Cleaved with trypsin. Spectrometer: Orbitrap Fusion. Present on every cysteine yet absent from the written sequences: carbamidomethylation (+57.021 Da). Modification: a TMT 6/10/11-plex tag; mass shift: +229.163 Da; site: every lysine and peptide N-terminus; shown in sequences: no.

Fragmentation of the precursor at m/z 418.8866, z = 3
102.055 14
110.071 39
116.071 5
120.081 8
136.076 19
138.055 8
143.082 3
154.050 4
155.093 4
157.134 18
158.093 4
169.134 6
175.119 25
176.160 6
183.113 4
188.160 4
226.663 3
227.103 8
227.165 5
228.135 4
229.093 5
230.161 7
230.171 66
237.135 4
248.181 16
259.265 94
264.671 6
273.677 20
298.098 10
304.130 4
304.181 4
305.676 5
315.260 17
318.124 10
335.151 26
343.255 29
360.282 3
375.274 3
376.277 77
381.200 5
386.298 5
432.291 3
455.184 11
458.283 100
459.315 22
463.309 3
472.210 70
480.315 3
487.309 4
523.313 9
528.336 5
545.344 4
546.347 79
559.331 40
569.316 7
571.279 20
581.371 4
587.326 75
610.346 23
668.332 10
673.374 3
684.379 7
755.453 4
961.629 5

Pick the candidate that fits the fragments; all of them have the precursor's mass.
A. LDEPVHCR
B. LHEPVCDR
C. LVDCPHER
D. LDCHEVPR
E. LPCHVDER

A
Ion matches (b and y): 9 for A, 3 for B, 2 for C, 3 for D and 2 for E.

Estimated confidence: 0.99
Peak identities:
175.12	y1
335.15	y2
472.21	y3
571.28	y4
668.33	y5
343.26	b1
458.28	b2
587.33	b3
684.38	b4
158.09	y1-NH3
318.12	y2-NH3
455.18	y3-NH3
569.32	b3-H2O
315.26	a1
559.33	a3
227.10	int EP
237.14	int VH
298.10	int HC
102.06	Imm-E
110.07	Imm-H
230.17	cleaved tag